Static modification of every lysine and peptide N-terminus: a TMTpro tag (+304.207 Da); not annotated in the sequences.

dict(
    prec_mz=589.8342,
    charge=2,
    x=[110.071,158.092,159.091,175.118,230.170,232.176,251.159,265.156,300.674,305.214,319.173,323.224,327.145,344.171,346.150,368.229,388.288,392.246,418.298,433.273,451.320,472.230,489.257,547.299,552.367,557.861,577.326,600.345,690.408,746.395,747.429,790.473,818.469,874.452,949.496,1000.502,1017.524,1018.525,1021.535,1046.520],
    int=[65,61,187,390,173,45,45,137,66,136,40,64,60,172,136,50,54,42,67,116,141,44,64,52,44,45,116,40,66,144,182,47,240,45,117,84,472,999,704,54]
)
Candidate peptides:
1. QGSIGAWR (0.99)
Modifications: only the fixed ones
Precursor mass error: +0.8 ppm
Matched intensity: 34%
Cleavages seen: 6 of 7
Neutral mass: 1177.654 Da
Fragment annotation: 175.118 = y1 | 818.469 = b6 | 159.091 = immonium W | 747.429 = b5 | 344.171 = y2-17 | 746.395 = y7 | 305.214 = cleaved tag | 577.326 = b3 | 433.273 = b1 | 690.408 = b4 | 489.257 = y4 | 158.092 = y1-17 | 790.473 = a6 | 472.230 = y4-17

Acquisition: The sample originates from Mus musculus. Sample conditions: strain: C57BL/6J; genotype: wild type; mixed in run: ages 6, 15, 24 and 30 months. The protein sample was treated with trypsin for digestion. Acquired on Orbitrap Fusion Lumos.